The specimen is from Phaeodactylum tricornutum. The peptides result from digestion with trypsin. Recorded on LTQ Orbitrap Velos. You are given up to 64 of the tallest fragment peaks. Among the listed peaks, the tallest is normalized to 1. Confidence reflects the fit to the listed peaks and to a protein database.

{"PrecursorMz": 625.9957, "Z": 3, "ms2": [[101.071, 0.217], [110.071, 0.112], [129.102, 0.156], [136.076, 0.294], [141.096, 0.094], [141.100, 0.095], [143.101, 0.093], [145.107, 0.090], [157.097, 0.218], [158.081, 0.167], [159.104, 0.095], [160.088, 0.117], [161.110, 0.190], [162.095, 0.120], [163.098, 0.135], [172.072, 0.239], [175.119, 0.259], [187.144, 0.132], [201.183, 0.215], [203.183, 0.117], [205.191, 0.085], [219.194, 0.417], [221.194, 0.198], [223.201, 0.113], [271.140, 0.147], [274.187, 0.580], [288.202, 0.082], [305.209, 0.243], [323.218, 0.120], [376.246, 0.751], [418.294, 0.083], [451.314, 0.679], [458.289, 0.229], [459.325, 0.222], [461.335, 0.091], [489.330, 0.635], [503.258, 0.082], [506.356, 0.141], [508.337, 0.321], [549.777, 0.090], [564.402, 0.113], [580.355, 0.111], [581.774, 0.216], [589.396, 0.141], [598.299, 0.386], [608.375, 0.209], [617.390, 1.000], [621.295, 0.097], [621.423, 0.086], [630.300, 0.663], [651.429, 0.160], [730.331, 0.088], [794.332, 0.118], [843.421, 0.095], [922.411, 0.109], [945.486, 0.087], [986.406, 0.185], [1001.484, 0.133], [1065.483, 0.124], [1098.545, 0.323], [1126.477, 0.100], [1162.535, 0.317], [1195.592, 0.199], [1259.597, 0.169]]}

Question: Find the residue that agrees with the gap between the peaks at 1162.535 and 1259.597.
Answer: They sit 97.062 apart, and that matches proline (P) (residue mass 97.053).

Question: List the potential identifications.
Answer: (itraq8)-ALQPPGTLEM(ox)Q(deam)DVR
Confidence in the match: 95%
Other candidates: none in contention

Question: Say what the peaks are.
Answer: 101.071 Q immonium; 175.119 y1; 274.187 y2; 305.209 intact tag; 376.246 b1; 461.335 a2; 489.330 b2; 549.777 y10-64^2+; 581.774 y10^2+; 589.396 a3; 598.299 y11-64^2+; 617.390 b3; 621.295 y11-18^2+; 630.300 y11^2+; 730.331 y6-64; 794.332 y6; 843.421 y7-64; 1001.484 y9-64; 1065.483 y9; 1098.545 y10-64; 1162.535 y10; 1195.592 y11-64; 1259.597 y11

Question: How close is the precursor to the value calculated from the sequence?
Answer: Computed m/z 625.9978, giving -3.3 ppm error.

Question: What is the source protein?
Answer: Pyruvate kinase (PTTT1_LOCUS31944, A0A8J9SCH0), residues 2 to 15.